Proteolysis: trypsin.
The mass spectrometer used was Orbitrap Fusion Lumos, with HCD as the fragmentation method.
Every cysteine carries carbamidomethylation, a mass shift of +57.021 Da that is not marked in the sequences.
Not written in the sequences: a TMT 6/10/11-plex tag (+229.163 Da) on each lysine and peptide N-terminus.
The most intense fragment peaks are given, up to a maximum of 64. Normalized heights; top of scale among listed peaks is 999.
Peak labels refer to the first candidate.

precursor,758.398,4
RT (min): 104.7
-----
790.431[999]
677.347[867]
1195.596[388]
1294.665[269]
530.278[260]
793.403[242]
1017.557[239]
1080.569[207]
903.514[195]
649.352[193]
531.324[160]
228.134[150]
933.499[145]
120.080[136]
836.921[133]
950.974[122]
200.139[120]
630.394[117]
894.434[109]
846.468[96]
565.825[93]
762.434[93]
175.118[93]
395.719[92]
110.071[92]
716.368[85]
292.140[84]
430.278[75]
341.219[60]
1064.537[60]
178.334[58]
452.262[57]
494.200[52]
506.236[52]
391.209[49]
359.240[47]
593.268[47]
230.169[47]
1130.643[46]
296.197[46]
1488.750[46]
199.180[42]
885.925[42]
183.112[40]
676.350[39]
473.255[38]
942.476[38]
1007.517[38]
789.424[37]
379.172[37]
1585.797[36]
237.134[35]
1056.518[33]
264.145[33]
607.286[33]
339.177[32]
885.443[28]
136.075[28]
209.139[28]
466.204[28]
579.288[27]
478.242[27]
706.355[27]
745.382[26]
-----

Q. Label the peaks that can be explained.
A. y1 at 175.12, y3 at 359.24, y4 at 430.28, y5 at 531.32, y6 at 630.39, y8 at 846.47, y9 at 933.50, y10 at 1080.57, y11 at 1195.60, y12 at 1294.67, y13++ at 716.37, y14 at 1488.75, y15 at 1585.80, y15++ at 793.40, y16++ at 836.92, y17++ at 894.43, y18++ at 950.97, y19++ at 1007.52, y20++ at 1064.54, b3 at 473.26, b4 at 530.28, b5 at 677.35, b6 at 790.43, b7 at 903.51, b8 at 1017.56, b9 at 1130.64, y17-NH3++ at 885.93, a5 at 649.35, a6 at 762.43, int. IN-CO at 200.14, int. HV-CO at 209.14, int. IN at 228.13, int. HV at 237.13, int. PGH at 292.14, int. LIN at 341.22, int. SPGH at 379.17, int. PGHV at 391.21, int. PGHVD at 506.24, immonium H at 110.07, immonium F at 120.08, cleaved tag at 230.17

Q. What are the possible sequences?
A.
1. DGAGFLINLIDSPGHVDFSSEVTAALR [0.99]